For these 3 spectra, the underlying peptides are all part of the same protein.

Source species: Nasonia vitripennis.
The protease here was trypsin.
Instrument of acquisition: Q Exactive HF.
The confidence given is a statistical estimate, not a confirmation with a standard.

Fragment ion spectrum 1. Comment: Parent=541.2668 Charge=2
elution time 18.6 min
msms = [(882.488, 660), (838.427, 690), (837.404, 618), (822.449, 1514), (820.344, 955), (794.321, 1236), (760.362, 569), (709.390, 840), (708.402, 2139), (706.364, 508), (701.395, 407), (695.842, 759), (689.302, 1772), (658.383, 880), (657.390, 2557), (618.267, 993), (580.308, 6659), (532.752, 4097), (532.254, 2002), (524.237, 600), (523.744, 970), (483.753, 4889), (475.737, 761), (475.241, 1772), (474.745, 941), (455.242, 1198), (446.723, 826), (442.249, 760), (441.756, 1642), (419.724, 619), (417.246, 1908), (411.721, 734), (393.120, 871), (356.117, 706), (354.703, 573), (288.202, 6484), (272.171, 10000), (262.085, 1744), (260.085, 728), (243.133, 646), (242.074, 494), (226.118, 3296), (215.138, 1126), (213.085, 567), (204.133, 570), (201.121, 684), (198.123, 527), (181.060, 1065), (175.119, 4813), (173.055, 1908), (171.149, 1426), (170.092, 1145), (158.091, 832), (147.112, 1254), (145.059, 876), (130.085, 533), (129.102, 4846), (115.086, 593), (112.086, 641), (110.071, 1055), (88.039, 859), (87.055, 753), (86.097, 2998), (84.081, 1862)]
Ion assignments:
- 84.081: imm. K-NH3
- 86.097: imm. L/I
- 87.055: imm. N
- 88.039: a1
- 112.086: imm. R-NH3
- 145.059: a2
- 158.091: y1-NH3
- 173.055: b2
- 175.119: y1
- 215.138: EI-CO internal
- 242.074: b3-H2O
- 243.133: EI internal
- 260.085: b3
- 288.202: y2
- 354.703: y5 2+
- 356.117: b4-H2O
- 411.721: y6 2+
- 417.246: y3
- 455.242: y7 2+
- 474.745: y8-H2O 2+
- 475.241: y8-NH3 2+
- 483.753: y8 2+
- 532.752: p-NH3 2+
- 580.308: y4
- 708.402: y5
- 794.321: b7
- 822.449: y6
Best match: DGSNKYEIR
Match confidence: 0.99

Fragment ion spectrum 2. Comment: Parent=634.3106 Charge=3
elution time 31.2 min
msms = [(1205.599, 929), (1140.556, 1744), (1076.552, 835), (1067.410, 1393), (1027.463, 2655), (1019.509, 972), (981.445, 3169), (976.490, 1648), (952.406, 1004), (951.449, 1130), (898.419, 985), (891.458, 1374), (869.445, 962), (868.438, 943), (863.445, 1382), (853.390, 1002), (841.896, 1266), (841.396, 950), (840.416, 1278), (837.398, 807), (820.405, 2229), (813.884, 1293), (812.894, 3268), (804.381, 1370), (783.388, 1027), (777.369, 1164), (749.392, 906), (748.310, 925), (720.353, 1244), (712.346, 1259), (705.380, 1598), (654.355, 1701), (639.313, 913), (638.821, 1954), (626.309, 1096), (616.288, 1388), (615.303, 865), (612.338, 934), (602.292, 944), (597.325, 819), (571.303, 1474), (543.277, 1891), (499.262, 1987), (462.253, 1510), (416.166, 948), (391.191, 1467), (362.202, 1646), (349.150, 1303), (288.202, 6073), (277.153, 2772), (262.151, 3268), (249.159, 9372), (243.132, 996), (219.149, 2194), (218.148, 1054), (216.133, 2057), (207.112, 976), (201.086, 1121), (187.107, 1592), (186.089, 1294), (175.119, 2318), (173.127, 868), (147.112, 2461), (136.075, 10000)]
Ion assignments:
- 136.075: imm. Y
- 147.112: y1
- 249.159: a2
- 277.153: b2
- 349.150: ANY internal
- 362.202: y3
- 499.262: y4
- 612.338: y5
- 638.821: y11 2+
- 720.353: y12 2+
- 777.369: y13 2+
- 804.381: y14-NH3 2+
- 812.894: y14 2+
- 813.884: b14 2+
- 863.445: y7
- 1076.552: y9
- 1205.599: y10
Best match: YLANYAENVNHIHSQK
Match confidence: 0.90

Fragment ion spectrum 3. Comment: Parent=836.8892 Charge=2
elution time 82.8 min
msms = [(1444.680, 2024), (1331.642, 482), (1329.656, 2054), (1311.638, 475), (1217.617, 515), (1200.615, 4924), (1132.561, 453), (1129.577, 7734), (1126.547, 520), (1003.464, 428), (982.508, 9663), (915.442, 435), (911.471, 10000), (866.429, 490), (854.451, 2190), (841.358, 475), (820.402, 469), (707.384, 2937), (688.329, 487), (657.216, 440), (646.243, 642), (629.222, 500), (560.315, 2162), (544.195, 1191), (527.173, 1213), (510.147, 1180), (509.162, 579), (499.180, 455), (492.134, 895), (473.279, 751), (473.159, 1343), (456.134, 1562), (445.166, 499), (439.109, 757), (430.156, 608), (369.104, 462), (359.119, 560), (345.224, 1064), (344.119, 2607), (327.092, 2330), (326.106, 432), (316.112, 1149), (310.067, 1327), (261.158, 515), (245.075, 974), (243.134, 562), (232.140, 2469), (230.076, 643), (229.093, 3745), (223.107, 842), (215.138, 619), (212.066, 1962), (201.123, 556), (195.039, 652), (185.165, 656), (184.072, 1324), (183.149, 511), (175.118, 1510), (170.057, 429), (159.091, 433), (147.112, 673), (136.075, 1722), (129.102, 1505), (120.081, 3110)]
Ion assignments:
- 120.081: imm. F
- 175.118: y1
- 212.066: b2-NH3
- 229.093: b2
- 230.076: ND internal
- 232.140: y2
- 245.075: DE internal
- 316.112: DEA internal
- 326.106: b3-H2O
- 327.092: b3-NH3
- 344.119: b3
- 345.224: y3
- 359.119: NDE internal
- 430.156: NDEA internal
- 445.166: a4
- 456.134: b4-NH3
- 473.159: b4
- 473.279: y4
- 527.173: b5-NH3
- 544.195: b5
- 560.315: y5
- 707.384: y6
- 854.451: y7
- 911.471: y8
- 982.508: y9
- 1129.577: y10
- 1200.615: y11
- 1311.638: y12-H2O
- 1329.656: y12
- 1444.680: y13
Best match: NNDEAFAGFFSQIGR
Match confidence: 0.99

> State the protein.
NIPSNAP domain-containing protein (100114375, A0A7M7G1Y8).

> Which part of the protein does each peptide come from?
YLANYAENVNHIHSQK (85-100), DGSNKYEIR (179-187), NNDEAFAGFFSQIGR (212-226).

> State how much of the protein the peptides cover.
40 of 283 residues; coverage 14%.